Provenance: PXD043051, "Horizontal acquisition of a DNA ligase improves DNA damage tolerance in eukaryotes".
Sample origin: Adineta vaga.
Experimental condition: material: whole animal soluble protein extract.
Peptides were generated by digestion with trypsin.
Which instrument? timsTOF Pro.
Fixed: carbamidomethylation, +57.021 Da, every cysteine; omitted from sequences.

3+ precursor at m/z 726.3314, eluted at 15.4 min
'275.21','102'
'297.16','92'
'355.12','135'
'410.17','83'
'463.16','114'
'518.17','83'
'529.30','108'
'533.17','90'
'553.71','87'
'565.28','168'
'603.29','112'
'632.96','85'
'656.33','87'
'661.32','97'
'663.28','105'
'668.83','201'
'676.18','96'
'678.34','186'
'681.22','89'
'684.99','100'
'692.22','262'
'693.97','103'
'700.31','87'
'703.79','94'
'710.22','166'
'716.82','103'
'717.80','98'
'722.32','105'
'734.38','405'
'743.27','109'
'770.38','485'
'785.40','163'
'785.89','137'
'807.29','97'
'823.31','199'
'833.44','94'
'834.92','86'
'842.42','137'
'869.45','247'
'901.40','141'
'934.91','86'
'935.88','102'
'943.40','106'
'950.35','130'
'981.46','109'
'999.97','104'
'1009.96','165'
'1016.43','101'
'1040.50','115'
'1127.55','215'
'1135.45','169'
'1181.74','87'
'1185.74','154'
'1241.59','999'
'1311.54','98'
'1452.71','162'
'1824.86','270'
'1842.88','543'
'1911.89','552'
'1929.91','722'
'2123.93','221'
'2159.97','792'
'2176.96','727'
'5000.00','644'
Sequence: CSSCNTLLNSGNVNEHDKK
Conf.: 0.99
Mods: only the fixed ones
Monoisotopic mass: 2175.9637 Da
Explained intensity: 50%
Bonds covered: 10 of 18
Observed mass: 2175.972 Da
Order taken from the database: C1-S2, C4-T6, S10-N12, E15-D17
Peak labels: y2 275.21 | SCNT internal 463.16 | y5 656.33 | y12-18^2 668.83 | b6-18 692.22 | b6 710.22 | y13^2 734.38 | y6 770.38 | b7 823.31 | y7 869.45 | y18-18^2 999.97 | y10 1127.55 | y11 1241.59 | y16-18 1824.86 | y16 1842.88 | y17-18 1911.89 | y17 1929.91 | precursor 2176.96